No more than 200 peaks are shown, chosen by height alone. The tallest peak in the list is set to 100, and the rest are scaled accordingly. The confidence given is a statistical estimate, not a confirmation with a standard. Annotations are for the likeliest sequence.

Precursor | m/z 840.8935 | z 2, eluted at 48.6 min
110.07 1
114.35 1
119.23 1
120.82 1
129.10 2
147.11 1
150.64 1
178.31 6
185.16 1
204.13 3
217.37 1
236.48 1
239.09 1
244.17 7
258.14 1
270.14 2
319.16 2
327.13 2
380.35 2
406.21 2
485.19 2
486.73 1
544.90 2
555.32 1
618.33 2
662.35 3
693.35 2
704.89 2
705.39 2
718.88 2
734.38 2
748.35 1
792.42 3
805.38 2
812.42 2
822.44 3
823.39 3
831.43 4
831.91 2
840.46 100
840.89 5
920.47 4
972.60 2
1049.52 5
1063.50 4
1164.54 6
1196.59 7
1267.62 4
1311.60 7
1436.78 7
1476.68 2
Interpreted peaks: 792.42: y8; 920.47: y9; 1049.52: y10; 1196.59: y11; 1267.62: y12; 485.19: b5; 840.89: parent(2+); 327.13: internal PND
Candidate: SPNDAFEQSSVLSGSR (probable, 90%)
Elemental formula: C69H109N21O28; Backbone bonds with an ion: 5 of 15; Neutral mass: 1679.772 Da; Order not fixed by the main ion series: S1-D4, S9-R16

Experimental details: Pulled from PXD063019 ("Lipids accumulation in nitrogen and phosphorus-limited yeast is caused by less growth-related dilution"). The study covers Yarrowia lipolytica and Rhodotorula toruloides. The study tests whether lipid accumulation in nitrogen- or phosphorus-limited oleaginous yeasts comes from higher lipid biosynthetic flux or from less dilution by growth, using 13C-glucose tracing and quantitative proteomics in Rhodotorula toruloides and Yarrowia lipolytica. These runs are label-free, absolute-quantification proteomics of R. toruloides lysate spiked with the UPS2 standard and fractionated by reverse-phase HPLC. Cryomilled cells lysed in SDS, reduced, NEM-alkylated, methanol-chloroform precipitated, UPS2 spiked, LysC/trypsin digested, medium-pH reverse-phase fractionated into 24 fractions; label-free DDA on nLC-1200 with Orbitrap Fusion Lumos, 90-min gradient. Conditions of this sample: strain: IFO0880; material: cells; method: label-free data-dependent acquisition, Orbitrap Fusion Lumos. Peptides were generated by digestion with trypsin. MS2 fragmentation method: HCD.